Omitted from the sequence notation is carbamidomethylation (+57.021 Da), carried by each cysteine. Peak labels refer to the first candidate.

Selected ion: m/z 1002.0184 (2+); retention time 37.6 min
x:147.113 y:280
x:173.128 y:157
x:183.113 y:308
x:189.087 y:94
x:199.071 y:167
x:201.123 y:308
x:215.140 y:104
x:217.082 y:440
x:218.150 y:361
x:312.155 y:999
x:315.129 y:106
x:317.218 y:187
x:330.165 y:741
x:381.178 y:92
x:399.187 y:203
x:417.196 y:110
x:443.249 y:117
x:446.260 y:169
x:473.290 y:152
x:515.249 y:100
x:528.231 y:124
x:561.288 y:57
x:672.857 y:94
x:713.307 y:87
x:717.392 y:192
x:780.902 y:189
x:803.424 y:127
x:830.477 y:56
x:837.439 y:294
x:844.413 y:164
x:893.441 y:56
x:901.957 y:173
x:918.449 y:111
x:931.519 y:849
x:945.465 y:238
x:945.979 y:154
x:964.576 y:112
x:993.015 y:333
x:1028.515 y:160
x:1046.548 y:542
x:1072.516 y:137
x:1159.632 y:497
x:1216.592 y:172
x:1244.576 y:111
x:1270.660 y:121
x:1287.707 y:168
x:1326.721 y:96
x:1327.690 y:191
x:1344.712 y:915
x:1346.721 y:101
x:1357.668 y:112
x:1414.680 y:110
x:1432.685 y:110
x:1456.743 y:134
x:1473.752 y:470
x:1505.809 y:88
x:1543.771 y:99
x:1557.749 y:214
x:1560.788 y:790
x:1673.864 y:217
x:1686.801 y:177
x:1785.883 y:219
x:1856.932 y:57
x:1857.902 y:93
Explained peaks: 147.11 = y1, 218.15 = y2, 317.22 = y3, 446.26 = y4, 561.29 = y5, 717.39 = y6, 830.48 = y7, 931.52 = y8, 1046.55 = y9, 1159.63 = y10, 1344.71 = y12, 672.86 = y12²⁺, 1473.75 = y13, 1560.79 = y14, 780.90 = y14²⁺, 1673.86 = y15, 837.44 = y15²⁺, 901.96 = y16²⁺, 945.47 = y17²⁺, 201.12 = b2, 330.17 = b3, 443.25 = b4, 844.41 = b8, 1072.52 = b10, 1686.80 = b15, 1785.88 = b16, 893.44 = b16²⁺, 1856.93 = b17, 1270.66 = y11-NH3, 1327.69 = y12-NH3, 1456.74 = y13-NH3, 1543.77 = y14-NH3, 183.11 = b2-H2O, 312.16 = b3-H2O, 173.13 = a2, 993.02 = prec-H2O²⁺, 189.09 = internal-SE-CO, 199.07 = internal-SE-H2O, 215.14 = internal-TL, 217.08 = internal-SE, 315.13 = internal-EGQ, 417.20 = internal-SELS
Likeliest peptide: ISELSEGQIDTLRDEVAK
Probability: 0.99
Could also be: none in contention
Modifications: none
Formula: C84H143N23O33
Calculated mass: 2002.0219 Da
Precursor error: +0.2 ppm
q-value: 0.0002

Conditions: Sample conditions: method: data-dependent acquisition. Cleaved with trypsin. Fragmentation | HCD.